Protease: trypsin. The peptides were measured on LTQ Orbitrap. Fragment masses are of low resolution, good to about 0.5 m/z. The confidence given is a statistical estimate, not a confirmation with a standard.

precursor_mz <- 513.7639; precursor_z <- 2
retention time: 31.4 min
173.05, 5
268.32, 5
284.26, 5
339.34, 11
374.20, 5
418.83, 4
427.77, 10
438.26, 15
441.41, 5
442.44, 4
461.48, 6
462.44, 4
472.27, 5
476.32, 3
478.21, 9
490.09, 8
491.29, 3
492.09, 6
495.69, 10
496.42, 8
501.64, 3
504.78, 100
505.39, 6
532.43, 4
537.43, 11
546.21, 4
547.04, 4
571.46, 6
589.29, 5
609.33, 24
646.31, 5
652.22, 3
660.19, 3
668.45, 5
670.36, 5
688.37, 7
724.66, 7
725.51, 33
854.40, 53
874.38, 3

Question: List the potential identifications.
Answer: ATEGMVVADK(+6), confident, 99%

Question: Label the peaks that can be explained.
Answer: {"precursor-H2O++": 504.78, "y8": 854.40, "y7": 725.51, "y4": 438.26, "y5": 537.43, "y3": 339.34, "y8++": 427.77, "y9++": 478.21, "b5": 490.09, "b7": 688.37, "b5-H2O": 472.27, "b2": 173.05, "y6": 668.45, "b3-H2O": 284.26, "b7-H2O": 670.36, "b6": 589.29, "y2": 268.32, "b9": 874.38, "b5 isotope": 491.29}

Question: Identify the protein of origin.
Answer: Proteasome subunit beta type-7 (Psmb7, P70195), residues 63 to 72.